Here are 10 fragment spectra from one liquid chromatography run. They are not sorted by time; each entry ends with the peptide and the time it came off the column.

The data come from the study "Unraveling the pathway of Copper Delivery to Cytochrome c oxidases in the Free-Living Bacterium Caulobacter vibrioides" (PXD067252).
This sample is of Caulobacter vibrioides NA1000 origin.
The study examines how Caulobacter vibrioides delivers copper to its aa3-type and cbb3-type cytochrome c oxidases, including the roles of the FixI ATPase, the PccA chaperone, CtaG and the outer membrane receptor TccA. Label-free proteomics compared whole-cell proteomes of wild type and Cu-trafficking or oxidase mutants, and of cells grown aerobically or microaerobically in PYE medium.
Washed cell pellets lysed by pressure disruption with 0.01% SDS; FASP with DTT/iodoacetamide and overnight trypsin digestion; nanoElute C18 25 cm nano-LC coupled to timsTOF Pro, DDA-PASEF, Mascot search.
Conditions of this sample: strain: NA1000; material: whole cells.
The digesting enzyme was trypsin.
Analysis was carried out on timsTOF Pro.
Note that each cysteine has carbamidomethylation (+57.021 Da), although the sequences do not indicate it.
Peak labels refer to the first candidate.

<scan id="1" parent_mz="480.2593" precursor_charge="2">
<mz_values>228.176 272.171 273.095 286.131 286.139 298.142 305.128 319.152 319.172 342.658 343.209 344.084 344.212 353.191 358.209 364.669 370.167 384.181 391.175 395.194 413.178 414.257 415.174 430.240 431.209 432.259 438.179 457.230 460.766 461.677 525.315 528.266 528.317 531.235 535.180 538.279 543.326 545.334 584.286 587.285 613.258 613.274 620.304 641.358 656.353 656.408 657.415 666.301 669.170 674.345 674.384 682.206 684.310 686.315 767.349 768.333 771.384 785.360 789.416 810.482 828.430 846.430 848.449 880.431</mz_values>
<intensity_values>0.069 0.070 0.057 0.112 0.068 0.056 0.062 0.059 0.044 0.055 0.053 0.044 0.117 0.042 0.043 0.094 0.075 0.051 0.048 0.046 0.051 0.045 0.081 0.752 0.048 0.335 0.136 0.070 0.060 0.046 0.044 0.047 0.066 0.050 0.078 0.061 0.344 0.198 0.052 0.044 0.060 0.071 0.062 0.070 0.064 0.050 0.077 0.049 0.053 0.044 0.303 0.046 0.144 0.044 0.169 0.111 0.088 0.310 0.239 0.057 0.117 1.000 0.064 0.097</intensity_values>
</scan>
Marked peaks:
b(3)	286.139
y(3)	319.172
y(4)	432.259
b(5)	528.266
y(5)-17	528.317
y(5)	545.334
b(6)	641.358
y(6)	674.384
y(7)-18	771.384
y(7)	789.416
y(8)-18	828.430
y(8)	846.430
Possible peptides:
1) IGDEILSGR - 99%
Recorded at 28.2 min

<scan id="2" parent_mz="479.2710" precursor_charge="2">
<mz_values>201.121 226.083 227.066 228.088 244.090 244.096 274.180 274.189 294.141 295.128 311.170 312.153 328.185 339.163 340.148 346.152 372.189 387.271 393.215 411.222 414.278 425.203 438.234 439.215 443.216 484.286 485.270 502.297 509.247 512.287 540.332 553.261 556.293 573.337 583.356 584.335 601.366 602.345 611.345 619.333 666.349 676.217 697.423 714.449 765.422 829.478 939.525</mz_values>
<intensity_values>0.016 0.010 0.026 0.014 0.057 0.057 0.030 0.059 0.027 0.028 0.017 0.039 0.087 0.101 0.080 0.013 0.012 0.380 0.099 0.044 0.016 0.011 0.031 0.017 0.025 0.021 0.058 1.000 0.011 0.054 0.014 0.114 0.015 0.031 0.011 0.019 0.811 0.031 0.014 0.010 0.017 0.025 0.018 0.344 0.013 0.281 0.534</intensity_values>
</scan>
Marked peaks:
b(2)-18	226.083
b(2)-17	227.066
b(2)	244.096
y(2)	274.189
internal-DLV	328.185
b(3)-18	339.163
b(3)-17	340.148
y(3)	387.271
b(4)-18	438.234
b(4)-17	439.215
internal-DLVD	443.216
y(4)-18	484.286
y(4)-17	485.270
y(4)	502.297
b(5)-18	553.261
y(5)-18	583.356
y(5)-17	584.335
y(5)	601.366
b(6)-18	666.349
y(6)-17	697.423
y(6)	714.449
y(7)	829.478
Possible peptides:
1) QDLVDIVR - 99%
Recorded at 34.5 min

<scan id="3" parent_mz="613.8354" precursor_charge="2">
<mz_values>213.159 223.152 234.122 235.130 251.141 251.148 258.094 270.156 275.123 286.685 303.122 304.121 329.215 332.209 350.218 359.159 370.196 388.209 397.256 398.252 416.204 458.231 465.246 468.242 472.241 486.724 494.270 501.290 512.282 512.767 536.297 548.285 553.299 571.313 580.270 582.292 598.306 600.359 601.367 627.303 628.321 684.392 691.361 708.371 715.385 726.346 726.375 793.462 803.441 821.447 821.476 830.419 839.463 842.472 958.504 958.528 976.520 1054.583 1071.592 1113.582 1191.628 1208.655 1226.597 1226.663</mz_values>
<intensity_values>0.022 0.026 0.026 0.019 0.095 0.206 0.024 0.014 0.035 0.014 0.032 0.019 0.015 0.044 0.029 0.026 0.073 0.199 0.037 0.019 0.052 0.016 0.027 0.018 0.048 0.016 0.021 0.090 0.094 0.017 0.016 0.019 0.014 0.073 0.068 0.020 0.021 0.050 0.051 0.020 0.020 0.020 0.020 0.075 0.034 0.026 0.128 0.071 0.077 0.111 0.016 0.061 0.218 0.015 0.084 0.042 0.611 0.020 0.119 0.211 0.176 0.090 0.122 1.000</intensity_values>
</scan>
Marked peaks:
internal-LV	213.159
a(2)	223.152
b(2)	251.148
internal-HH	275.123
internal-HLV	350.218
b(3)-18	370.196
b(3)	388.209
y(3)	397.256
internal-HLVD	465.246
internal-DDKI	472.241
y(4)-18	494.270
b(4)	501.290
y(4)	512.282
b(9)^2	536.297
y(9)-18^2	548.285
b(5)	600.359
y(5)	627.303
y(6)-18	708.371
b(6)	715.385
y(6)	726.375
y(7)-18	821.447
b(7)	830.419
y(7)	839.463
b(8)	958.504
y(8)	976.520
b(9)-17	1054.583
b(9)	1071.592
y(9)	1113.582
p	1226.663
Possible peptides:
1) LHHLVDDKIH - 99%
Recorded at 19.1 min

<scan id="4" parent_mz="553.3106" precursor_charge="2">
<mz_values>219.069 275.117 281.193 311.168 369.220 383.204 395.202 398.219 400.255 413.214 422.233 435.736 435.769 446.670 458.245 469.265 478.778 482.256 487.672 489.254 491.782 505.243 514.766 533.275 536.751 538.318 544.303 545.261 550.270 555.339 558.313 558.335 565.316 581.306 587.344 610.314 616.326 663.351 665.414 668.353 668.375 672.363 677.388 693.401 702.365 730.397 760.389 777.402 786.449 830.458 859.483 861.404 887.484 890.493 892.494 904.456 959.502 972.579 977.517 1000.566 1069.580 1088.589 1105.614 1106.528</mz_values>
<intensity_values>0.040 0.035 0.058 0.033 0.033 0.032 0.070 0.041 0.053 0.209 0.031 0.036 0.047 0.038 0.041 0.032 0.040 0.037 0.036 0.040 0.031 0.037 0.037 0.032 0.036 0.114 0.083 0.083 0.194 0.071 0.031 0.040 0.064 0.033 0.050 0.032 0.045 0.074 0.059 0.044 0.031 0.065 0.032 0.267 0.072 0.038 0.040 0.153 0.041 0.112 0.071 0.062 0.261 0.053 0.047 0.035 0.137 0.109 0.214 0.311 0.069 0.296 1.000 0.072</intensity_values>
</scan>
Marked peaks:
y(4)-18	395.202
y(4)	413.214
b(8)-17^2	435.736
y(9)^2	489.254
b(9)-18^2	491.782
p-18^2	544.303
y(5)	550.270
y(6)	663.351
b(6)	693.401
y(7)	777.402
b(7)	830.458
a(8)	859.483
b(8)	887.484
y(8)	890.493
y(9)-18	959.502
y(9)	977.517
b(9)	1000.566
p	1105.614
Possible peptides:
1) KSLNLHHGLS - 99%
Recorded at 18.9 min

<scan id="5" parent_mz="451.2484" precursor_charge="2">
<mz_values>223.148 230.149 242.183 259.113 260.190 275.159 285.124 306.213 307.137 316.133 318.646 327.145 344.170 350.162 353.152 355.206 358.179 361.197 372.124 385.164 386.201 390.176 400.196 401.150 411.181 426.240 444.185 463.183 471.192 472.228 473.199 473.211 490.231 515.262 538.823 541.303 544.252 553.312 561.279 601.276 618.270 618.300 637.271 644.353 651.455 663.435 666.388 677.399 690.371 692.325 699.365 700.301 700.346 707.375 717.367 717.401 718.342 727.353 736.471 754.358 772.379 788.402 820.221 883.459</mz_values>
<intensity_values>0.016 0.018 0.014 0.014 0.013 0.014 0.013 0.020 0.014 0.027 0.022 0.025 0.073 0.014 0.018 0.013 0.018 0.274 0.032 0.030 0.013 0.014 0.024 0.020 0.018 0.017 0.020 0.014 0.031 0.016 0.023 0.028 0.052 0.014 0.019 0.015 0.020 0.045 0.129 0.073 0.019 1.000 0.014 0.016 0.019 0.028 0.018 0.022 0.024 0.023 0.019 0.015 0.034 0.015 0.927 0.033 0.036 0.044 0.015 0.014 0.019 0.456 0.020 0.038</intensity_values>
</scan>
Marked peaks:
y(2)-17	344.170
y(2)	361.197
internal-GAEW	444.185
y(3)-18	472.228
y(3)-17	473.211
y(3)	490.231
b(6)	541.303
y(4)-17	544.252
y(4)	561.279
y(5)-17	601.276
y(5)	618.300
y(6)-18	699.365
y(6)-17	700.346
y(6)	717.367
y(7)	788.402
Possible peptides:
1) LAVGAEWR - 99%
Recorded at 36.7 min

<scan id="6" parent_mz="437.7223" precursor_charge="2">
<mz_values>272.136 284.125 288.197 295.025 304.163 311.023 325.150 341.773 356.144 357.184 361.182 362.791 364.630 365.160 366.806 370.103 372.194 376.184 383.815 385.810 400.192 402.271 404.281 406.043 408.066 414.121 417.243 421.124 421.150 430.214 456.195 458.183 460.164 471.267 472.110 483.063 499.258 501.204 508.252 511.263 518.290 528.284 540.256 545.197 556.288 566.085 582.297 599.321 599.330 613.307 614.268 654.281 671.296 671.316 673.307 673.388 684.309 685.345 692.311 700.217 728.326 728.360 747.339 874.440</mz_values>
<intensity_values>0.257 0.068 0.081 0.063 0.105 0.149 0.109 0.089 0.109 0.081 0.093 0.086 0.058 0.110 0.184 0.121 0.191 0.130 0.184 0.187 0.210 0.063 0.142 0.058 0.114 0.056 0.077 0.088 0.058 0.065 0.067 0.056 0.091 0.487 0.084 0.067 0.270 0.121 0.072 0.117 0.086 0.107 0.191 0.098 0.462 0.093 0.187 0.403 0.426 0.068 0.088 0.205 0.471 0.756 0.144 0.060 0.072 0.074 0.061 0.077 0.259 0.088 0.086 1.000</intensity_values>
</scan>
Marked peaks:
b(2)	272.136
a(3)	372.194
y(4)	376.184
b(3)	400.192
a(4)	471.267
b(4)	499.258
b(5)	556.288
b(6)-17	654.281
b(6)	671.316
b(7)	728.326
p	874.440
Possible peptides:
1) RDQVGDGK - 95%
Recorded at 1.3 min

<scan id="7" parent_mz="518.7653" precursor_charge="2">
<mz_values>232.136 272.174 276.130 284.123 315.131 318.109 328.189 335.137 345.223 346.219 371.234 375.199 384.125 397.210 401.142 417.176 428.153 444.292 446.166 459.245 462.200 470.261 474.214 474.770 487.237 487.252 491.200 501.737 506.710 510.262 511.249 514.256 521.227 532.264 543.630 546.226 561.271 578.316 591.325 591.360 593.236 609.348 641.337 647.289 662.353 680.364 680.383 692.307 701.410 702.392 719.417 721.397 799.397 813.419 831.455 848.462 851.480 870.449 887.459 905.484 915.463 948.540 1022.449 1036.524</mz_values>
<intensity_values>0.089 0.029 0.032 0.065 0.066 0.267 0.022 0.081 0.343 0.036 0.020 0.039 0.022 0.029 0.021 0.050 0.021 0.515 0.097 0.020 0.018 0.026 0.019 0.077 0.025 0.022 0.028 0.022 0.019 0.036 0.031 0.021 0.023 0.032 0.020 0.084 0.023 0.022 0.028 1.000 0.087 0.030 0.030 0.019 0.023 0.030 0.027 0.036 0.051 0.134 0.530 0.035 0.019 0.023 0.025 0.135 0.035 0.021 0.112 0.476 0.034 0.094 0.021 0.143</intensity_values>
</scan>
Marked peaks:
y(2)	232.136
internal-GEQ	315.131
b(3)	318.109
y(3)	345.223
internal-QFV	375.199
b(4)-18	428.153
y(4)	444.292
b(4)	446.166
internal-GEQF	462.200
y(5)	591.360
b(5)	593.236
b(6)	692.307
y(6)-17	702.392
y(6)	719.417
y(7)	848.462
y(8)-18	887.459
y(8)	905.484
p	1036.524
Possible peptides:
1) MGEQFVLGR - 99%
Recorded at 32.8 min

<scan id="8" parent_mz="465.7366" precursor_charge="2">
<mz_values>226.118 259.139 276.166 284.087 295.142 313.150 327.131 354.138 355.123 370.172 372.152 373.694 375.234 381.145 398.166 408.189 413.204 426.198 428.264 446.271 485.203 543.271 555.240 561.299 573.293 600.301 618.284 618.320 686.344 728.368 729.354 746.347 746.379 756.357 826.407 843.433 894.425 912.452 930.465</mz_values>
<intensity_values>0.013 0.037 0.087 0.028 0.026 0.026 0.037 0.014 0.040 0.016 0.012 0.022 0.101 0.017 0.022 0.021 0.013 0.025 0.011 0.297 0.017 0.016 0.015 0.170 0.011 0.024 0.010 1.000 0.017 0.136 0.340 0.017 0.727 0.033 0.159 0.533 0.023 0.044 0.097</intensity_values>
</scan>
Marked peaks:
internal-PQ	226.118
y(2)-17	259.139
y(2)	276.166
b(3)-18	295.142
b(3)	313.150
b(4)	370.172
internal-QGDA	372.152
y(7)^2	373.694
y(3)	375.234
internal-PQGD	398.166
y(4)-18	428.264
y(4)	446.271
b(5)	485.203
y(5)	561.299
y(6)	618.320
y(7)-18	728.368
y(7)-17	729.354
y(7)	746.379
b(8)	756.357
y(8)-17	826.407
y(8)	843.433
p	930.465
Possible peptides:
1) SPQGDAVTR - 99%
Recorded at 12.5 min

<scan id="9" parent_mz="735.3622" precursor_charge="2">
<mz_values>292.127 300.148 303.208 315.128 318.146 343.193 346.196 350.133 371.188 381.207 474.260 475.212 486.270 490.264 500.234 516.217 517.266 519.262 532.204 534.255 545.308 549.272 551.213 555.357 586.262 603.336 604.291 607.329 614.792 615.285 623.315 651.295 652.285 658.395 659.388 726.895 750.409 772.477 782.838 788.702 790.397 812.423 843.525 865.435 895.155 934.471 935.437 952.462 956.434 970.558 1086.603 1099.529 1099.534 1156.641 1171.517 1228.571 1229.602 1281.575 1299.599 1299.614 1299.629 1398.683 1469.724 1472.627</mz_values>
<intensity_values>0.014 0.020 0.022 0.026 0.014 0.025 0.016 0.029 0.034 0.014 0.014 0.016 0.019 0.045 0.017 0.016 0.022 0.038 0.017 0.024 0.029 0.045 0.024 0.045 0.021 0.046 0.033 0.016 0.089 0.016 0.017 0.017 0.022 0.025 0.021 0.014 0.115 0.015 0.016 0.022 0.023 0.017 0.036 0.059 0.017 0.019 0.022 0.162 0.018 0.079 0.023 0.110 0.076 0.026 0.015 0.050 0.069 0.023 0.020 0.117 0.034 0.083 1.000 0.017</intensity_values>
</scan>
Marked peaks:
y(2)	303.208
internal-FSD	350.133
b(4)	371.188
y(4)	603.336
y(9)^2	614.792
y(5)	750.409
y(6)	865.435
y(7)-18	934.471
y(7)-17	935.437
y(7)	952.462
y(8)	1099.534
y(9)	1228.571
y(10)	1299.614
y(11)	1398.683
p	1469.724
Possible peptides:
1) AVAEFSDFWNRK - 99%
Recorded at 36.6 min

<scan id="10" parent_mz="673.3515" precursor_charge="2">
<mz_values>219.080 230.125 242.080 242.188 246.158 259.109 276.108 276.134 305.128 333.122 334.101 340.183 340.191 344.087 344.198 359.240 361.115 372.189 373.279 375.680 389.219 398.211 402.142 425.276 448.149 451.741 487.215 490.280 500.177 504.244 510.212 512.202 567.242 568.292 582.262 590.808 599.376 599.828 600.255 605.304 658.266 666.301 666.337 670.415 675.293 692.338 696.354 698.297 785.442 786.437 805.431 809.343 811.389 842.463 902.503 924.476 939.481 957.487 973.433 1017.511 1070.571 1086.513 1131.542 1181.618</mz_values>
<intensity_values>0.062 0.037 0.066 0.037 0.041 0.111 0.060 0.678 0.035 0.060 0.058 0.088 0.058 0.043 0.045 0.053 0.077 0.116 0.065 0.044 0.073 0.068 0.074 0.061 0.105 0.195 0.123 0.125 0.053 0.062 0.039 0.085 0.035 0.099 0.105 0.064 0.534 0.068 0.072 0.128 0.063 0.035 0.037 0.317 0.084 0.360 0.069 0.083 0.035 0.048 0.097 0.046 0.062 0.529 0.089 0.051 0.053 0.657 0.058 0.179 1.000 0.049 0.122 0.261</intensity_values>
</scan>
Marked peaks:
y(2)-18	242.188
b(2)-17	259.109
b(2)	276.134
b(3)-17	372.189
y(3)	373.279
b(3)	389.219
b(4)-17	487.215
b(4)	504.244
y(11)-18^2	590.808
y(5)	599.376
y(11)^2	599.828
y(6)	670.415
y(7)	785.442
y(8)	842.463
y(9)-18	939.481
y(9)	957.487
b(9)	973.433
y(10)	1070.571
b(10)	1086.513
y(11)-17	1181.618
Possible peptides:
1) FQIDGDAPELLK - 99%
Recorded at 38.3 min